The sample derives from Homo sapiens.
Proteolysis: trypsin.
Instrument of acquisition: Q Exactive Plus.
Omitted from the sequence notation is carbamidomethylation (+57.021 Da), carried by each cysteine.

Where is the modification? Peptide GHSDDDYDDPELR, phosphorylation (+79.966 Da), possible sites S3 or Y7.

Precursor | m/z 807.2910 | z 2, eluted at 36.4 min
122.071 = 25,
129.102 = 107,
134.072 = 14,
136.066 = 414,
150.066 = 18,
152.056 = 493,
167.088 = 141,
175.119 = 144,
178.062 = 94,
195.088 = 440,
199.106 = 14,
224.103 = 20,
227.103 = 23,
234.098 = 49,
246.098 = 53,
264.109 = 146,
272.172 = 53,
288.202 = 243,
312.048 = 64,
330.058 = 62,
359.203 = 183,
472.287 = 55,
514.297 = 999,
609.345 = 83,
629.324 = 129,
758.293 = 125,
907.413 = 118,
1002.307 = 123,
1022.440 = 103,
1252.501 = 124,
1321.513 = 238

Evidence: y7 at 907.413, y8 at 1022.440 and y10 at 1252.501. Fits S3. Does not fit Y7. Modified at S3: GHS(ph)DDDYDDPELR.

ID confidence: secure
What each peak is: 175.12 is y1 | 195.09 is b2 | 199.11 is int PE-CO | 227.10 is int PE | 264.11 is b3-H3PO4 | 288.20 is y2 | 514.30 is y4 | 629.32 is y5 | 907.41 is y7 | 1002.31 is b9-H3PO4 | 1022.44 is y8 | 1252.50 is y10 | 1321.51 is y11-H3PO4